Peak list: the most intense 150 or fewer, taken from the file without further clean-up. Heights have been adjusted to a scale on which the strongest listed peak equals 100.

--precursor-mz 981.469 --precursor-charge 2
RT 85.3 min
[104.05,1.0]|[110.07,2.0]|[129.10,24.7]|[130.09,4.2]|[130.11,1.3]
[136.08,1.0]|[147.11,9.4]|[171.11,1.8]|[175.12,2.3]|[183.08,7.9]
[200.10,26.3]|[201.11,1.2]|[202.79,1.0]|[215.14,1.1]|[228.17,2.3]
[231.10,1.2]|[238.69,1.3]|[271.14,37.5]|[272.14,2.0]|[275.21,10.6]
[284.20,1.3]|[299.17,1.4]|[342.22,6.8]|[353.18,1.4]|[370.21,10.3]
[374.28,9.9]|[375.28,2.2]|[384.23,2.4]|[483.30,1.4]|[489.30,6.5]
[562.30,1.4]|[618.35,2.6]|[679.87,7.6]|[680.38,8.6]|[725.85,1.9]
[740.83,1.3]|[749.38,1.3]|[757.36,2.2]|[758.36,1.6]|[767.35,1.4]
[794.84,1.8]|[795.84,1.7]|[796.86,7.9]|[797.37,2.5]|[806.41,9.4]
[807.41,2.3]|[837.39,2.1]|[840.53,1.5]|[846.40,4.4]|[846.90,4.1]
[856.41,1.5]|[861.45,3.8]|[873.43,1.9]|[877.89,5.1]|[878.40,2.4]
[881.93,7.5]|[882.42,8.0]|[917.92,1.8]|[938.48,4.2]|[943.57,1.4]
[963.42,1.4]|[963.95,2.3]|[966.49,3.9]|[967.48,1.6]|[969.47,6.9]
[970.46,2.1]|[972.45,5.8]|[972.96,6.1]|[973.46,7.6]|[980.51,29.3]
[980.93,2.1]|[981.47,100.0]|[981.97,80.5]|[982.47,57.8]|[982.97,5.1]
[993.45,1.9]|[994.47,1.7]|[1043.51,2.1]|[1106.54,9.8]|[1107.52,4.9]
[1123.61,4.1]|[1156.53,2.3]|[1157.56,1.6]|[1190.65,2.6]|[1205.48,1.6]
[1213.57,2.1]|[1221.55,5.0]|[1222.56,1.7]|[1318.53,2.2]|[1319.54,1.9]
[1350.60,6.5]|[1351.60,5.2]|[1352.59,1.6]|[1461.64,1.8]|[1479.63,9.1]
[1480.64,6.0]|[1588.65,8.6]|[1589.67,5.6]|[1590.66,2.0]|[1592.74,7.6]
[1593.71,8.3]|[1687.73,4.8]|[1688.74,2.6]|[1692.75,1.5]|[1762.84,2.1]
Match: AQAVLEEDHYGMEDVKK
P(correct): 0.99
Modified residues: none
Formula: C84H132N22O30S
Cleavages seen: 15 of 16
Protein's organism: Homo sapiens
Precursor neutral mass: 1960.923 Da
Order not fixed by the main ion series: A1-Q2
Peaks accounted for: imm M = 104.05; imm H = 110.07; y1-H2O = 129.10; y1-NH3 = 130.09; y1-H2O isotope = 130.11; imm Y = 136.08; y1 = 147.11; int. AV = 171.11; b2-NH3 = 183.08; b2 = 200.10; b2 isotope = 201.11; int. VK = 228.17; b3 = 271.14; b3 isotope = 272.14; y2 = 275.21; int. AVL = 284.20; int. QAV = 299.17; a4 = 342.22; b4-NH3 = 353.18; b4 = 370.21; y3 = 374.28; y3 isotope = 375.28; b5 = 483.30; y4 = 489.30; y5 = 618.35; y6 = 749.38; b14(2+) = 794.84; y13(2+) = 796.86; y7 = 806.41; y7 isotope = 807.41; y14-H2O(2+) = 837.39; y14(2+) = 846.40; y14(2+) isotope = 846.90; b8 = 856.41; y15(2+) = 881.93; y8 = 969.47; prec-H2O(2+) = 972.45; prec-H2O(2+) isotope = 972.96; prec-H2O(2+) 2nd isotope = 973.46; prec(2+) = 981.47; prec(2+) isotope = 981.97; prec(2+) 2nd isotope = 982.47; prec(2+) 3rd isotope = 982.97; b9 = 993.45; y9 = 1106.54; b10 = 1156.53; b11 = 1213.57; y10 = 1221.55; y11 = 1350.60; y11 isotope = 1351.60; y12-H2O = 1461.64; y12 = 1479.63; y12 isotope = 1480.64; b14 = 1588.65; y13 = 1592.74; b15 = 1687.73; b15 isotope = 1688.74; y15 = 1762.84

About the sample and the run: Sample source (organism): Homo sapiens. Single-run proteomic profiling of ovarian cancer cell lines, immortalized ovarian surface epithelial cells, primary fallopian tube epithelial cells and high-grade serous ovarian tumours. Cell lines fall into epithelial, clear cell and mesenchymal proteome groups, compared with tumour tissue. Sample conditions: material: cell line; strain: A2780. Digestion of the proteins employed trypsin. Note that fragmentation was by HCD.